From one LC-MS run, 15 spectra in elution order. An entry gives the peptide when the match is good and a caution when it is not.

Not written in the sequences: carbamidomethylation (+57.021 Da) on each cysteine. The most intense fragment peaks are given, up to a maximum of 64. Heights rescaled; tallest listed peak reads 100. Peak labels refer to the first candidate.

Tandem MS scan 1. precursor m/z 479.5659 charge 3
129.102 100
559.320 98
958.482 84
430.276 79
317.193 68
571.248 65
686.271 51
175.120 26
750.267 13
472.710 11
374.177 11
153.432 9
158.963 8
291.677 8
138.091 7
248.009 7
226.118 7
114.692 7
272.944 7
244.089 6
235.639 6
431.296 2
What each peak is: 175.120 -> y1 +R | 317.193 -> y3 +AA | 430.276 -> y4 +I | 559.320 -> y5 +E | 750.267 -> b6 | 571.248 -> b5-CH4SO | 686.271 -> b6-CH4SO
Top candidate: M[Oxidation]RESDDKEIAAR
Match confidence: good
Theoretical neutral mass: 1435.6725 Da | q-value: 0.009 | Measured neutral mass: 1435.676 Da | Order not fixed by the main ion series: M1-D6

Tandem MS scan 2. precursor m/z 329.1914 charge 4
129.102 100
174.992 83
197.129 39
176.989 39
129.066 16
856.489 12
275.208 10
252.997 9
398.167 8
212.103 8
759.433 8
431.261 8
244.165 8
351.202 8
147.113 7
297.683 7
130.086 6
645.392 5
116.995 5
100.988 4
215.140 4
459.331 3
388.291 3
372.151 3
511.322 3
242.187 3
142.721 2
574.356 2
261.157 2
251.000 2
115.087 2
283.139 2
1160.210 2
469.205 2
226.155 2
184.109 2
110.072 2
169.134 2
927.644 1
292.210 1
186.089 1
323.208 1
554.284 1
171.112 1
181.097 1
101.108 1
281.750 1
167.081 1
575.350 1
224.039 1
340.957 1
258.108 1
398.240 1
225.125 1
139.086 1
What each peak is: 147.113 -> y1 +K | 275.208 -> y2 +K | 388.291 -> y3 +L | 459.331 -> y4 +A | 574.356 -> y5 +D | 645.392 -> y6 +A | 759.433 -> y7 +N | 856.489 -> y8 +P | 129.102 -> y1-H2O | 130.086 -> y1-NH3 | 225.125 -> b2-H2O | 215.140 -> a2 | 101.108 -> Imm-K
Top candidate: EISKPNADALKK
Match confidence: good
Theoretical neutral mass: 1312.7351 Da | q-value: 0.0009 | Measured neutral mass: 1312.736 Da | Order not fixed by the main ion series: E1-K4

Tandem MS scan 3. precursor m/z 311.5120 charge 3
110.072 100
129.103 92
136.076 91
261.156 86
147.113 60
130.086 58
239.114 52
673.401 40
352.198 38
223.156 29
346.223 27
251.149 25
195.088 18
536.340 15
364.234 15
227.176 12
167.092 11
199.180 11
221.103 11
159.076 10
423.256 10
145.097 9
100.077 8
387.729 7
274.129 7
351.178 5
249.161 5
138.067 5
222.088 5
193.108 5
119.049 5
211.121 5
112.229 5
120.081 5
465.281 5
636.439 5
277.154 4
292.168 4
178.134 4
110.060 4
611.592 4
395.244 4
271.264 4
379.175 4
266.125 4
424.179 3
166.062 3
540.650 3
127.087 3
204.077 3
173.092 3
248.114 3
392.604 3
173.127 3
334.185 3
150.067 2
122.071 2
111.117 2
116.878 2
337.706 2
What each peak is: 147.113 -> y1 +K | 423.256 -> y3 +IY | 536.340 -> y4 +I | 673.401 -> y5 +H | 387.729 -> y6^2 +T | 159.076 -> b2 +SA | 129.103 -> y1-H2O | 130.086 -> y1-NH3 | 379.175 -> b4-H2O | 145.097 -> int(AT-CO) | 173.092 -> int(AT) | 199.180 -> int(II-CO) | 211.121 -> int(TH-CO) | 221.103 -> int(TH-H2O) | 223.156 -> int(HI-CO) | 227.176 -> int(II) | 239.114 -> int(TH) | 249.161 -> int(IY-CO) | 251.149 -> int(HI) | 277.154 -> int(IY) | 334.185 -> int(THI-H2O) | 352.198 -> int(THI) | 364.234 -> int(HII) | 465.281 -> int(THII) | 110.072 -> Imm-H | 136.076 -> Imm-Y
Top candidate: SATHIIYK
Match confidence: firm
Theoretical neutral mass: 931.5127 Da | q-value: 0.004 | Measured neutral mass: 931.514 Da | Order not fixed by the main ion series: S1-A2, I6-Y7

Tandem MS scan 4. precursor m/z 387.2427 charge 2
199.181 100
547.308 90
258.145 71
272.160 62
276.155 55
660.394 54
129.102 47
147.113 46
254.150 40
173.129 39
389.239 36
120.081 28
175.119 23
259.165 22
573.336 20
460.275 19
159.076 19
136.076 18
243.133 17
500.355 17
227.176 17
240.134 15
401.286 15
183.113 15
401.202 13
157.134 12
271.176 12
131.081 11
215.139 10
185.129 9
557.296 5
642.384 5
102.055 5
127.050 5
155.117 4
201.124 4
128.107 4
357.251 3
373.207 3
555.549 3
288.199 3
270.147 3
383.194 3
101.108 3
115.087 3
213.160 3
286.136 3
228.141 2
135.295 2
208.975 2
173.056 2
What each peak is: 147.113 -> y1 +K | 276.155 -> y2 +E | 389.239 -> y3 +L | 460.275 -> y4 +A | 547.308 -> y5 +S | 660.394 -> y6 +L | 227.176 -> b2 +IL | 129.102 -> y1-H2O | 258.145 -> y2-H2O | 642.384 -> y6-H2O | 199.181 -> a2 | 131.081 -> int(SA-CO) | 157.134 -> int(AL-CO) | 159.076 -> int(SA) | 173.129 -> int(LS-CO) | 183.113 -> int(LS-H2O) | 185.129 -> int(AL) | 201.124 -> int(LS) | 215.139 -> int(LE-CO) | 243.133 -> int(LE) | 254.150 -> int(LSA-H2O) | 272.160 -> int(LSA) | 401.202 -> int(SALE) | 101.108 -> Imm-K | 102.055 -> Imm-E
Top candidate: ILSALEK
Match confidence: good
Theoretical neutral mass: 772.4695 Da | Measured neutral mass: 772.471 Da | Order not fixed by the main ion series: none

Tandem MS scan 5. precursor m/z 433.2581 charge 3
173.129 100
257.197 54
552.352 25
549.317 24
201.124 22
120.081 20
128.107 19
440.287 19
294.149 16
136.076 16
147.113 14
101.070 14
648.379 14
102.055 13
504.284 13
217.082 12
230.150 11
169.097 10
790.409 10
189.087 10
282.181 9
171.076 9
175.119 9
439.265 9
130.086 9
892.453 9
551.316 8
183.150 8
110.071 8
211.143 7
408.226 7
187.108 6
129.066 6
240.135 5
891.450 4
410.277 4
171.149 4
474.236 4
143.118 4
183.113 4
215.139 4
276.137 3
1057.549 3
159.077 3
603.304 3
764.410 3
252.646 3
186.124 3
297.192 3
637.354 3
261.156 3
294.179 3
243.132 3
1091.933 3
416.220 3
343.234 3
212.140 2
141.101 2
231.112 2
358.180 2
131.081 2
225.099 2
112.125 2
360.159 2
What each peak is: 147.113 -> y1 +K | 294.149 -> y2 +M[Oxidation] | 504.284 -> y4 +PI | 252.646 -> y4^2 | 439.265 -> b5 | 552.352 -> b6 +I | 130.086 -> y1-NH3 | 230.150 -> y2-CH4SO | 276.137 -> y2-H2O | 343.234 -> y3-CH4SO | 440.287 -> y4-CH4SO | 102.055 -> Imm-E
Top candidate: AAKPAILEPIM[Oxidation]K
Match confidence: good
Theoretical neutral mass: 1296.7475 Da | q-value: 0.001 | Measured neutral mass: 1296.752 Da | Order not fixed by the main ion series: A1-A5, L7-E8, P9-I10

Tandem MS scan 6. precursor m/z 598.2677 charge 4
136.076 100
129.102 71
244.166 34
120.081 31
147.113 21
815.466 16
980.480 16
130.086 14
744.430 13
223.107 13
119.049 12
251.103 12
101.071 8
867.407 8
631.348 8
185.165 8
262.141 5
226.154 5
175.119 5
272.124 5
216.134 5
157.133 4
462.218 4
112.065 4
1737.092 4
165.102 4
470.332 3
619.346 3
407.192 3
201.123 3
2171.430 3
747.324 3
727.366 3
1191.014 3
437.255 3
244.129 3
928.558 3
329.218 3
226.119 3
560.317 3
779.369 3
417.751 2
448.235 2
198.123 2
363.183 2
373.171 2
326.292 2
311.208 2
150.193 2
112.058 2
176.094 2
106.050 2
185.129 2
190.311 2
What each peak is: nothing assigned
Top candidate: no confident match
Measured neutral mass: 2389.042 Da

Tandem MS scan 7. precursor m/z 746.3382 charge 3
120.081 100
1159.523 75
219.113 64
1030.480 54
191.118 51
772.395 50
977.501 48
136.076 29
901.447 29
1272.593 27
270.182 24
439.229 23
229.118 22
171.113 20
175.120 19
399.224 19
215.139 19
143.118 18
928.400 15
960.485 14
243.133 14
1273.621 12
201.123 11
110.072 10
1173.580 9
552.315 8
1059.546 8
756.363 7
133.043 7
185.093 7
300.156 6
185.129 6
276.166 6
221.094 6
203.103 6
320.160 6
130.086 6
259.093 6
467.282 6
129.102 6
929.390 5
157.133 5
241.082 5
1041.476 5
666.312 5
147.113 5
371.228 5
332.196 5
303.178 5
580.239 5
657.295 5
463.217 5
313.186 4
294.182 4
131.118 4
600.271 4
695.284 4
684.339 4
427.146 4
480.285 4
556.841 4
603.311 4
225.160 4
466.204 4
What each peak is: 147.113 -> y1 +K | 463.217 -> y4 +NDS | 600.271 -> y5 +H | 657.295 -> y6 +G | 756.363 -> y7 +V | 928.400 -> y9 +GD | 1041.476 -> y10 +I | 129.102 -> y1-H2O | 130.086 -> y1-NH3 | 110.072 -> Imm-H | 133.043 -> Imm-C(cam) | 136.076 -> Imm-Y
Top candidate: NGDGM[Oxidation]LGYVLCIGDVGHNDSK
Match confidence: good
Theoretical neutral mass: 2235.9889 Da | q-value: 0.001 | Measured neutral mass: 2235.993 Da | Order not fixed by the main ion series: N1-C11, G13-D14, N18-S20
Probably mixed in: FALEEEGYIYTR [z=2] - 175.120 -> y1 | 219.113 -> b2 | 276.166 -> y2 | 332.196 -> b3 | 439.229 -> y3 | 552.315 -> y4 | 772.395 -> y6 | 1030.480 -> y8 | 1159.523 -> y9

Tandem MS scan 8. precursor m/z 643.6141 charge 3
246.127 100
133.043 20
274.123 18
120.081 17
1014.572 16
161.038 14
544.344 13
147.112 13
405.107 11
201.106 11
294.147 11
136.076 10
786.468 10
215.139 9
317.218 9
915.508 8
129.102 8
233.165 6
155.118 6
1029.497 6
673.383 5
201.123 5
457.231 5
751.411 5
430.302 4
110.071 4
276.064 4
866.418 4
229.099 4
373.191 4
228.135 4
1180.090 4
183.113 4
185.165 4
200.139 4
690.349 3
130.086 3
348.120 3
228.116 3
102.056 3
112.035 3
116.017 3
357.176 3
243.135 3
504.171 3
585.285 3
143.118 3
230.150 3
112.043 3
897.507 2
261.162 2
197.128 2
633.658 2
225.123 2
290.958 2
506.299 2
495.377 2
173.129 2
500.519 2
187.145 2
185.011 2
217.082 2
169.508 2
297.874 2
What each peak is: 147.112 -> y1 +K | 294.147 -> y2 +M[Oxidation] | 276.064 -> b2 +CD | 405.107 -> b3 +E | 504.171 -> b4 +V | 129.102 -> y1-H2O | 130.086 -> y1-NH3 | 230.150 -> y2-CH4SO | 690.349 -> y6-CH4SO | 133.043 -> a1 | 102.056 -> Imm-E
Top candidate: CDEVCGGGLNISEMIM[Oxidation]K
Match confidence: good
Competing matches: CDEVCGGGLNISEM[Oxidation]IMK [speculative]
Positional isomers that this scan does not fully resolve.
Theoretical neutral mass: 1927.8148 Da | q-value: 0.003 | Measured neutral mass: 1927.820 Da | Order not fixed by the main ion series: C1-D2, C5-I15
Probably mixed in: CIVELENLGIK [z=2] - 274.123 -> b2 | 317.218 -> y3 | 373.191 -> b3 | 430.302 -> y4 | 544.344 -> y5 | 673.383 -> y6 | 786.468 -> y7 | 915.508 -> y8

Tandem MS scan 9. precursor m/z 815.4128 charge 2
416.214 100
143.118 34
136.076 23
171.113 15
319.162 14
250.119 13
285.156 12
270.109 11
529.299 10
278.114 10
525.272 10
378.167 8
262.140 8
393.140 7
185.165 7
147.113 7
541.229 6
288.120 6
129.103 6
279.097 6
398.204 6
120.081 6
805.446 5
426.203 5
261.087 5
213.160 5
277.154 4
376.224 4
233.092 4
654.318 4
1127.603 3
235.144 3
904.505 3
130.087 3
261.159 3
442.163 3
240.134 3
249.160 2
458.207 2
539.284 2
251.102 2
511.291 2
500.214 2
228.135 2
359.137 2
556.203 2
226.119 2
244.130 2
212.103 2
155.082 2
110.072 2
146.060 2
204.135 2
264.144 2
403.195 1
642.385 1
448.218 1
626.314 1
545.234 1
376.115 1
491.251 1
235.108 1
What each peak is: 147.113 -> y1 +K | 204.135 -> y2 +G | 319.162 -> y3 +D | 416.214 -> y4 +P | 529.299 -> y5 +L | 129.103 -> y1-H2O | 130.087 -> y1-NH3 | 398.204 -> y4-H2O | 511.291 -> y5-H2O | 270.109 -> int(PDG)
Top candidate: MIASAAGQEIELPDGK
Match confidence: good
Theoretical neutral mass: 1628.8080 Da | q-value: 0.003 | Measured neutral mass: 1628.811 Da | Order not fixed by the main ion series: M1-E11

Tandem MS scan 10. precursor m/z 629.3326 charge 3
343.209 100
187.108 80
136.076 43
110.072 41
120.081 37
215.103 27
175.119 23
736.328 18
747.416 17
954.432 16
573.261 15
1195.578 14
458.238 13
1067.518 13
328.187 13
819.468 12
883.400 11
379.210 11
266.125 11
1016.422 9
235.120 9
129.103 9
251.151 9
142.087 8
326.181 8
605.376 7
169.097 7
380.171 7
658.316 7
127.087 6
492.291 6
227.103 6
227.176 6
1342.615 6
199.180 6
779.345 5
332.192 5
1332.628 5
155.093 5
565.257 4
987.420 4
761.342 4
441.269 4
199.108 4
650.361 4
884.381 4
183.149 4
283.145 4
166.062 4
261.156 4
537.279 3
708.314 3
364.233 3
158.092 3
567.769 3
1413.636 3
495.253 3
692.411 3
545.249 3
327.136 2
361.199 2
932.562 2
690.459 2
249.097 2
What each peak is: 175.119 -> y1 +R | 343.209 -> y3 +PA | 458.238 -> y4 +D | 573.261 -> y5 +D | 736.328 -> y6 +Y | 883.400 -> y7 +F | 954.432 -> y8 +A | 1067.518 -> y9 +I | 1195.578 -> y10 +Q | 1332.628 -> y11 +H | 215.103 -> b2 +DV | 328.187 -> b3 +L | 441.269 -> b4 +L | 819.468 -> b7 +IHQ | 932.562 -> b8 +I | 158.092 -> y1-NH3 | 326.181 -> y3-NH3 | 658.316 -> y11-NH3^2 | 187.108 -> a2 | 169.097 -> int(PA) | 199.180 -> int(LL-CO) | 227.176 -> int(LL) | 251.151 -> int(IH) | 266.125 -> int(HQ) | 364.233 -> int(LIH) | 379.210 -> int(IHQ) | 492.291 -> int(LIHQ) | 110.072 -> Imm-H | 120.081 -> Imm-F | 136.076 -> Imm-Y
Top candidate: DVLLIHQIAFYDDPAR
Match confidence: firm
Theoretical neutral mass: 1884.9734 Da | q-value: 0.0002 | Measured neutral mass: 1884.976 Da | Order not fixed by the main ion series: D1-V2, P14-A15
Probably mixed in: HPYFYAPELLYYANK [z=3] - 235.120 -> b2 | 261.156 -> y2 | 332.192 -> y3 | 495.253 -> y4 | 545.249 -> b4 | 708.314 -> b5

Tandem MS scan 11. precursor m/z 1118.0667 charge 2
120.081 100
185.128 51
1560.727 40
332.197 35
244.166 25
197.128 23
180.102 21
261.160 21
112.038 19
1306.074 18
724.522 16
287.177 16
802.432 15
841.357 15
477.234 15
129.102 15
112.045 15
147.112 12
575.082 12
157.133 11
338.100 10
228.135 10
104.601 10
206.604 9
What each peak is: 147.112 -> y1 +K | 477.234 -> y4 +SNE | 185.128 -> b2 +IA | 332.197 -> b3 +F | 129.102 -> y1-H2O | 157.133 -> a2 | 228.135 -> int(NL) | 261.160 -> int(FL) | 120.081 -> Imm-F
Top candidate: IAFLTEPESGMNLELISNEK
Match confidence: good
Theoretical neutral mass: 2234.1141 Da | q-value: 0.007 | Measured neutral mass: 2234.119 Da | Order not fixed by the main ion series: I1-A2, L4-I16, S17-E19

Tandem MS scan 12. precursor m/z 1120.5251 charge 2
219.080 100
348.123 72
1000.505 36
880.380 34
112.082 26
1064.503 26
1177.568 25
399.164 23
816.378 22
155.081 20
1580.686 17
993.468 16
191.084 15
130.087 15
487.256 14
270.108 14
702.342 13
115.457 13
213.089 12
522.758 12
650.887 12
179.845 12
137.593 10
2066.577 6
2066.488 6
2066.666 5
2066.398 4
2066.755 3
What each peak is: 880.380 -> y10 | 993.468 -> y11 +L | 1064.503 -> y12 +A | 219.080 -> b2 +M[Oxidation]A | 348.123 -> b3 +E | 130.087 -> y1-NH3 | 702.342 -> y8-CH4SO | 1000.505 -> y12-CH4SO | 155.081 -> b2-CH4SO | 191.084 -> a2 | 213.089 -> int(PD) | 270.108 -> int(GPD) | 399.164 -> int(PDW)
Top candidate: M[Oxidation]AEFGPDWIIALGGGSAM[Oxidation]DAAK
Match confidence: good
Theoretical neutral mass: 2239.0289 Da | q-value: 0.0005 | Measured neutral mass: 2239.036 Da | Order not fixed by the main ion series: M1-A2, F4-I10, G13-K22

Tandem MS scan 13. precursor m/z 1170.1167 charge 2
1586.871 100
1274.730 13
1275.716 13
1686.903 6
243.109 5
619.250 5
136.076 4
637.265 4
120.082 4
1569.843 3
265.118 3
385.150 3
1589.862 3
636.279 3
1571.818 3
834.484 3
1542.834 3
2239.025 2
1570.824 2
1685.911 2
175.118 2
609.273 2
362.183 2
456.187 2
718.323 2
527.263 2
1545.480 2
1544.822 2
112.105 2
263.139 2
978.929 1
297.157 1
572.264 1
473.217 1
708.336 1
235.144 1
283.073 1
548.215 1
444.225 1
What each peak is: 175.118 -> y1 +R | 834.484 -> y7 | 1274.730 -> y11 | 1586.871 -> y14 +PNT | 1685.911 -> y15 +V | 243.109 -> b3 +AGN | 1569.843 -> y14-NH3 | 473.217 -> b5-H2O | 636.279 -> b6-H2O | 637.265 -> b6-NH3 | 235.144 -> int(YV-CO) | 263.139 -> int(YV) | 265.118 -> int(TY) | 120.082 -> Imm-F | 136.076 -> Imm-Y
Top candidate: AGNFTYVPNTPPFVLGVYNLR
Match confidence: good
Theoretical neutral mass: 2338.2110 Da | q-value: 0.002 | Measured neutral mass: 2338.219 Da | Order not fixed by the main ion series: A1-N3, F4-Y6, P8-T10, P11-V14, L15-L20

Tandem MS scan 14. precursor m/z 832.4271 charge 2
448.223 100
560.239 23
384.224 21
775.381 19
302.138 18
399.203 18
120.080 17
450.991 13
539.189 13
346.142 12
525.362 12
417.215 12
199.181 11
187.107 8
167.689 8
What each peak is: 448.223 -> y4 | 346.142 -> b3 +[Gln->pyro-Glu]-QFS | 560.239 -> b5 +VD | 187.107 -> y2-NH3 | 384.224 -> y4-CH4SO | 120.080 -> Imm-F
Top candidate: [Gln->pyro-Glu]-QFSVDVFPVTIPM[Oxidation]GK
Match confidence: tentative
Measured neutral mass: 1662.840 Da

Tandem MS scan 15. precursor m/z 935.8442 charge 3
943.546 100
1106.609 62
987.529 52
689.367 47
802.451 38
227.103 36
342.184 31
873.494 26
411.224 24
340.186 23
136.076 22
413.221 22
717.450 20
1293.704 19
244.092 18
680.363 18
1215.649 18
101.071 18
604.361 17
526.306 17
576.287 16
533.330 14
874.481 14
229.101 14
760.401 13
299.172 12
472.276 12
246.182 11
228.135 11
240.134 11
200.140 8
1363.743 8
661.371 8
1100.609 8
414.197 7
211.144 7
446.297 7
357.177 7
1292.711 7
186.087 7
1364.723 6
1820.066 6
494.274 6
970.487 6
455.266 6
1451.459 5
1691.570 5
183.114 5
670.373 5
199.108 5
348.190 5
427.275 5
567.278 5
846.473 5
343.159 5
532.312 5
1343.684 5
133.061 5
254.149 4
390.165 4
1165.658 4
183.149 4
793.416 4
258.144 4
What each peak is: 246.182 -> y2 +VK | 446.297 -> y4 +SI | 533.330 -> y5 +S | 604.361 -> y6 +A | 717.450 -> y7 +I | 943.546 -> y9 +PE | 472.276 -> y9^2 | 1106.609 -> y10 +Y | 1292.711 -> y12 +SV | 1363.743 -> y13 +A | 211.144 -> b2 +LP | 342.184 -> b3 +M | 455.266 -> b4 +I | 526.306 -> b5 +A | 689.367 -> b6 +Y | 802.451 -> b7 +L | 873.494 -> b8 +A | 987.529 -> b9 +N | 1100.609 -> b10 +L | 1215.649 -> b11 +D | 183.149 -> a2 | 427.275 -> a4 | 661.371 -> a6 | 186.087 -> int(AN) | 199.108 -> int(PE-CO) | 200.140 -> int(NL-CO) | 227.103 -> int(PE) | 228.135 -> int(NL) | 229.101 -> int(PM) | 240.134 -> int(VAS-H2O) | 244.092 -> int(DQ) | 258.144 -> int(VAS) | 299.172 -> int(LAN) | 340.186 -> int(PEI) | 343.159 -> int(NLD) | 348.190 -> int(IAY) | 357.177 -> int(LDQ) | 390.165 -> int(YPE) | 411.224 -> int(PEIA) | 413.221 -> int(PMIA) | 414.197 -> int(ANLD) | 576.287 -> int(PMIAY) | 101.071 -> Imm-Q | 136.076 -> Imm-Y
Top candidate: LPMIAYLANLDQVASVYPEIASSIVK
Match confidence: firm
Theoretical neutral mass: 2804.5034 Da | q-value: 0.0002 | Measured neutral mass: 2804.511 Da | Order not fixed by the main ion series: L1-P2, Q12-V13, S15-V16, P18-E19, S23-I24, V25-K26

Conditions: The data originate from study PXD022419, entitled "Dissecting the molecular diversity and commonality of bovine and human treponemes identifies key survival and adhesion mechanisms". The protein sample was treated with trypsin for digestion. The measurements were made on Q Exactive.